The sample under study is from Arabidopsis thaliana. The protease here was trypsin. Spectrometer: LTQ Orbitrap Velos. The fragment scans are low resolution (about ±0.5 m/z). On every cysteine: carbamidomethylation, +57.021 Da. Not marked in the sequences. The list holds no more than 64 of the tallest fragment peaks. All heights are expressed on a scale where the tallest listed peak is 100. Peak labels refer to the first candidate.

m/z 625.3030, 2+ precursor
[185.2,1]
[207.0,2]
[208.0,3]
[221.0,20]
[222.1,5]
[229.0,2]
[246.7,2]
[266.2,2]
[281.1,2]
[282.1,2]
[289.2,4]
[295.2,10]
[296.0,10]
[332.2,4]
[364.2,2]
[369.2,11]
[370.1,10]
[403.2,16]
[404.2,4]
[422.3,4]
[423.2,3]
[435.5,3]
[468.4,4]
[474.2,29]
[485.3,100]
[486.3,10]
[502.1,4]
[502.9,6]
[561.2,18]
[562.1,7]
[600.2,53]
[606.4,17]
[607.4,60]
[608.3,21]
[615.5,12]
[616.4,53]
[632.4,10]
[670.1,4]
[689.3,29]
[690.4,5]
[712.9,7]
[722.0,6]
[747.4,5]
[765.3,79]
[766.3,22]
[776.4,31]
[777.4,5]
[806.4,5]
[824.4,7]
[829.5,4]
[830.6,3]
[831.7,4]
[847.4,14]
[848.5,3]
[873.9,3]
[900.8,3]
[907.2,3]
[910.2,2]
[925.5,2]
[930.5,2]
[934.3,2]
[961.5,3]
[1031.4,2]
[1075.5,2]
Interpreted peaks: 289.2 is y2; 689.3 is y5; 776.4 is y6; 847.4 is y7; 403.2 is b3; 474.2 is b4; 561.2 is b5; 747.4 is b6; 961.5 is b8; 1075.5 is b9; 485.3 is y4-H2O; 829.5 is y7-H2O; 616.4 is parent-H2O²⁺; 404.2 is b3+i; 486.3 is y4-H2O+i; 562.1 is b5+i; 690.4 is y5+i; 777.4 is y6+i; 848.5 is y7+i
Match: (+27.99)-M(+15.99)VQASWTLNR, probability 45% or (+27.99)-M(+15.99)VAQSWTLNR, probability 25%
The order of two neighbouring residues is in doubt.